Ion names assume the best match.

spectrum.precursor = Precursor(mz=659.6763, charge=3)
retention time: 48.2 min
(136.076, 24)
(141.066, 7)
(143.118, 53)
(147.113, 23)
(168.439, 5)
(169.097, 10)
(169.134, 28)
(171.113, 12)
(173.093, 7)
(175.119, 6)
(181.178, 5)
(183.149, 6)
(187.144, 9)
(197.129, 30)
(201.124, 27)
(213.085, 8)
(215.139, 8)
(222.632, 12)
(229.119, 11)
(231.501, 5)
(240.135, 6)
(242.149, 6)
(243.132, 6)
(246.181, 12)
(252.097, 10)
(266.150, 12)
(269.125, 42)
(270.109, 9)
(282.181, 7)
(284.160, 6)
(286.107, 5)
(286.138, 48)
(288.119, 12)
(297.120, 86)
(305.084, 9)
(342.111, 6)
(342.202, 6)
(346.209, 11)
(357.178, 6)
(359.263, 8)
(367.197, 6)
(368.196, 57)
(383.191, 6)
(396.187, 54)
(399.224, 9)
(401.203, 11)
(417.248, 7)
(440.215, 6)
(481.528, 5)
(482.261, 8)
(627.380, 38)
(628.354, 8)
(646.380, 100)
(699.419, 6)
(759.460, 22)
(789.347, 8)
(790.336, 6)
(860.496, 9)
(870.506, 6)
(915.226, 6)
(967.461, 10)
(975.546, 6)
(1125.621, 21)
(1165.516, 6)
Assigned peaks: y1 at 147.113 | y2 at 246.181 | y3 at 359.263 | y6 at 646.380 | y7 at 759.460 | y8 at 860.496 | y9 at 975.546 | b2 at 171.113 | b3 at 286.138 | b4 at 399.224 | a2 at 143.118 | int(GTE-H2O) at 270.109 | int(GTE) at 288.119 | int(ELV) at 342.202 | int(DLQ) at 357.178 | int(IGTE) at 401.203
Candidate: AVDLQTASSEDTIGTELVK (confidence 99%)
PTMs: none; Chemical formula: C83H141N21O34; Precursor error: +6.1 ppm; Intensity explained: 34%; Bonds covered: 10 of 18; Source protein: Cap binding protein (SMACR_04407, A0A8S8ZT57); Position in protein: 168-186; Taxon: Sordaria macrospora; Neutral mass: 1976.007 Da

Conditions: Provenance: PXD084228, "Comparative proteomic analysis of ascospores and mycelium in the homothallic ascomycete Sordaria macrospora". Organism of origin: Sordaria macrospora. The sample: genotype: wild type; medium: SWG medium. The digesting enzyme was trypsin. Fragmentation by HCD; spectra measured on Q Exactive HF.